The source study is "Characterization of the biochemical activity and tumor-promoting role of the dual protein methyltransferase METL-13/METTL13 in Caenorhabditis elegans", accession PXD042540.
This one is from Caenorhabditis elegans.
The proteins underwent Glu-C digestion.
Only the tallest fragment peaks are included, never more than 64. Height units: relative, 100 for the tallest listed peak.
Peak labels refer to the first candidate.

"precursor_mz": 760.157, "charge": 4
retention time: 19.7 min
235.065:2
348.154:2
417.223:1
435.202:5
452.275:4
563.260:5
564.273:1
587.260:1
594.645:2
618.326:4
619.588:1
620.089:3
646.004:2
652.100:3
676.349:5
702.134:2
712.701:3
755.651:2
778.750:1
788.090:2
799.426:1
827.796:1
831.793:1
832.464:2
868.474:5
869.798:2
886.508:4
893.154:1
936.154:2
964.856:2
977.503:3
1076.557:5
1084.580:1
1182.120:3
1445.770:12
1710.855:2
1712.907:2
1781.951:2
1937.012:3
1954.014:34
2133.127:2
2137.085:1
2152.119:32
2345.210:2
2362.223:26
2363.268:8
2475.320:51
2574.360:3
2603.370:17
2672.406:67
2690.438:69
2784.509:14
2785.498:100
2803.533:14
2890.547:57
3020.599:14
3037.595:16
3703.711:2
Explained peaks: {"y4": 435.202, "y5": 563.260, "y6": 676.349, "y10": 1084.580, "b17": 1781.951, "b17+++": 594.645, "b18+++": 618.326, "b19": 1954.014, "b19++": 977.503, "b21": 2152.119, "b21++": 1076.557, "b23": 2362.223, "b23+++": 788.090, "b24": 2475.320, "b25": 2603.370, "b25+++": 868.474, "b26": 2690.438, "b27": 2803.533, "b28": 2890.547, "b28++": 1445.770, "b19-NH3": 1937.012, "b23-NH3": 2345.210, "b26-H2O": 2672.406, "b27-H2O": 2785.498, "prec-H2O++++": 755.651, "prec": 3037.595}
Suggested sequence: ATRDIKSGDNVFVHGIAATPTPLLQSLSE (fairly high)
Modifications: none
Molecular formula: C133H217N37O44
Monoisotopic mass: 3036.5880 Da
Share of listed intensity explained: 85%
Bond coverage: 10 of 28
Species: Caenorhabditis elegans
Order not shown by the fragments: A1-A17, P20-T21, P22-L23